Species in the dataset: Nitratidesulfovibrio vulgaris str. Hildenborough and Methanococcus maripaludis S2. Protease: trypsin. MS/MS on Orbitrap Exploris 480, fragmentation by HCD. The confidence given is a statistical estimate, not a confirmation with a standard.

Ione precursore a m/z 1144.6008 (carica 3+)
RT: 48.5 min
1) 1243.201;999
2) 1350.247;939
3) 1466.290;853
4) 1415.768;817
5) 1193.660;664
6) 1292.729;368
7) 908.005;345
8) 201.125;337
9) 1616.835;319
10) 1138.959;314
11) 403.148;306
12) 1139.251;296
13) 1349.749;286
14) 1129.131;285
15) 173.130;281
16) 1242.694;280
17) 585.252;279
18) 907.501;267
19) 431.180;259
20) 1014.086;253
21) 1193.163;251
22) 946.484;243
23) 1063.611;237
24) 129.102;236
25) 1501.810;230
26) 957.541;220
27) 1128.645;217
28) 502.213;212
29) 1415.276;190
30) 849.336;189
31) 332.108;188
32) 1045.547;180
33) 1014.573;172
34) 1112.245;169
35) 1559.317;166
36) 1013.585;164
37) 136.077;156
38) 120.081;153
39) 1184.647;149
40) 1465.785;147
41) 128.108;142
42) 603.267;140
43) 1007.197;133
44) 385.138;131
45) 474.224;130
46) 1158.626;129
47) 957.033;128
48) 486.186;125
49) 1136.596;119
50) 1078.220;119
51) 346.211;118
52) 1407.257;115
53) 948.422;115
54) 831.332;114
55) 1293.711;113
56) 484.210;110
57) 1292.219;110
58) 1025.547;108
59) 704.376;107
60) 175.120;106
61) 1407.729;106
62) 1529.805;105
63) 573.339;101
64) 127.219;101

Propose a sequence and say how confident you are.
VTDDATMDVVEMVLVGKVNKEIVNQMNLAGAK (0.99)

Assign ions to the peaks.
m/z 346.211: y4+
m/z 573.339: y6+
m/z 704.376: y7+
m/z 946.484: y9+
m/z 1045.547: y10+
m/z 1158.626: y11+
m/z 1415.768: y13+
m/z 1529.805: y14+
m/z 907.501: y17++
m/z 957.033: y18++
m/z 1013.585: y19++
m/z 1128.645: y21++
m/z 1193.163: y22++
m/z 1242.694: y23++
m/z 1292.219: y24++
m/z 1349.749: y25++
m/z 1415.276: y26++
m/z 1465.785: y27++
m/z 201.125: b2+
m/z 431.180: b4+
m/z 502.213: b5+
m/z 603.267: b6+
m/z 849.336: b8+
m/z 129.102: y1-H2O+
m/z 1184.647: y22-NH3++
m/z 484.210: b5-H2O+
m/z 585.252: b6-H2O+
m/z 831.332: b8-H2O+
m/z 173.130: a2+
m/z 474.224: a5+
m/z 332.108: int. TDD
m/z 403.148: int. TDDA
m/z 908.005: y17++ isotope
m/z 957.541: y18++ isotope
m/z 1014.086: y19++ isotope
m/z 1193.660: y22++ isotope

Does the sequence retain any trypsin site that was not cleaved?
The missed-cleavage count is 2, with no cut after K17 and K20.